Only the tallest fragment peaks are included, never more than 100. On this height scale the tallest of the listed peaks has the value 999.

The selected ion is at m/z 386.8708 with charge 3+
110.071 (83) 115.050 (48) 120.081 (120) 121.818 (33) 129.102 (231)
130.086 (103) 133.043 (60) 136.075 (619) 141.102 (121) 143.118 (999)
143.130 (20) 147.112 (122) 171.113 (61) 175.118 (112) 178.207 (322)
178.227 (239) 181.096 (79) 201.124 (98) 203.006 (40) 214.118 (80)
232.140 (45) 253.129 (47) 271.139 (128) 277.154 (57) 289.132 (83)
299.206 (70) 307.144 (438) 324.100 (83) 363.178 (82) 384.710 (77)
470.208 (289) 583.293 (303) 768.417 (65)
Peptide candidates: {"GIYK(gg)LYC(cam)K": "near certain, 99%"}
Mods: a diglycine remnant of ubiquitin on K4 and carbamidomethylation on C7
Error: +0.2 ppm
Bond coverage: 5 of 7
Protein match: PHD finger protein 6 (PHF6, Q8IWS0)
Taxon: Homo sapiens
Observed mass: 1157.591 Da
Order not shown by the fragments: G1-I2, Y3-K4
Assigned peaks: y1-H2O at 129.102, y1-NH3 at 130.086, immonium C(cam) at 133.043, immonium Y at 136.075, a2 at 143.118, y1 at 147.112, b2 at 171.113, IY internal at 277.154, y2-H2O at 289.132, y2 at 307.144, YC(cam) internal at 324.100, y3 at 470.208, y4 at 583.293

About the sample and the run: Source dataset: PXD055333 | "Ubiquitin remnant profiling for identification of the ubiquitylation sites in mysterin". The sample derives from Homo sapiens. Digest: trypsin. Instrument: Orbitrap Fusion Lumos, HCD.